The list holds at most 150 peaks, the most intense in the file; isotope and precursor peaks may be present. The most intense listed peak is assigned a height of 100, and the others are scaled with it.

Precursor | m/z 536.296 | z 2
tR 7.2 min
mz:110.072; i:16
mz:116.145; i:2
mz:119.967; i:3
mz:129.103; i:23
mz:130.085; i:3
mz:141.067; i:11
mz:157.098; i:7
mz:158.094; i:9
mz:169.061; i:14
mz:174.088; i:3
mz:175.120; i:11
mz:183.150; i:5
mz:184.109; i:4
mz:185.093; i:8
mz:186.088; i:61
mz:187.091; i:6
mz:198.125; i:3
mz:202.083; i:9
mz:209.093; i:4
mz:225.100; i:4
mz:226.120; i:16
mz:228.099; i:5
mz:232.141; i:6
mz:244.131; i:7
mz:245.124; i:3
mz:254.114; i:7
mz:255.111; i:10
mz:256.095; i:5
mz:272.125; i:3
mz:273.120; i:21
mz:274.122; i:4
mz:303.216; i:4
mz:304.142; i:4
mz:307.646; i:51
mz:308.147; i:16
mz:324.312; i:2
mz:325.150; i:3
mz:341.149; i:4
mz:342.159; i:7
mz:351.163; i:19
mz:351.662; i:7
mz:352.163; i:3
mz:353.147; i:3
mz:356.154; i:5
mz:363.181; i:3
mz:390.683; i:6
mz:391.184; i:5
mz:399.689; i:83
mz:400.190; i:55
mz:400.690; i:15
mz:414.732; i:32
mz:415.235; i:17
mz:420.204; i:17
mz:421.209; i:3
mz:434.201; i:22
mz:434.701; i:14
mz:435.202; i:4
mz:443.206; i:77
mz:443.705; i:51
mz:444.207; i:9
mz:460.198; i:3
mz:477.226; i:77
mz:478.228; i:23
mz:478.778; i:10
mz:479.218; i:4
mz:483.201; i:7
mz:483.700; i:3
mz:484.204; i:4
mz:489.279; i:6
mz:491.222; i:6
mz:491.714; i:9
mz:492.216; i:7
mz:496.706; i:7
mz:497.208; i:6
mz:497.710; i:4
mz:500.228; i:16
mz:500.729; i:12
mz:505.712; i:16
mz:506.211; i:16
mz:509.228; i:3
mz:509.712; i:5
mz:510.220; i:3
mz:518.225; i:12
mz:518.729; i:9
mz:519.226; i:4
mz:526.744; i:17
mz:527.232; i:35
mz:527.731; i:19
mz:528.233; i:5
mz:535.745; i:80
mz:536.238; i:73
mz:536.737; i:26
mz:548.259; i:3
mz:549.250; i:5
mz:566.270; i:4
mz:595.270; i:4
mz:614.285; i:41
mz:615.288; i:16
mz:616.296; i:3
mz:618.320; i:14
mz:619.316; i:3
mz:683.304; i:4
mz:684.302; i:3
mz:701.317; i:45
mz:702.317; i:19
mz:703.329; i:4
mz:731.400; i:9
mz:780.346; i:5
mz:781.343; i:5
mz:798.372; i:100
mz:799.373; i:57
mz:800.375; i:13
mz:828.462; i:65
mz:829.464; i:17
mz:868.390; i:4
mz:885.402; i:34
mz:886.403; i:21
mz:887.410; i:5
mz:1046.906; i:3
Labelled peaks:
158.094 → y1-NH3
175.120 → y1
226.120 → b2-H2O
244.131 → b2
303.216 → y2
414.732 → y7²⁺
415.235 → y7²⁺ M+1
478.778 → y8²⁺
489.279 → y4
618.320 → y5
731.400 → y6
828.462 → y7
829.464 → y7 M+1
Plausible peptides:
1. DKPIEGEKR [confident, 99%]
Formula: C45H78N14O16 | Monoisotopic mass: 1070.5720 Da | Backbone bonds with an ion: 7 of 8 | Observed mass: 1070.577 Da | Cleavage: one end was not made by the enzyme | Order taken from the database: G6-E7

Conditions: Sample from Desulfofundulus sp. TPOSR. Recorded for this sample: strain: TPOSR (DSM 110707); genome: GCF_011393055.1; material: cells; treatment: lactate (20 mM) as electron donor; time: mid-exponential phase. Cleavage enzyme: trypsin. Note that the data were acquired on Orbitrap Exploris 480 with HCD fragmentation.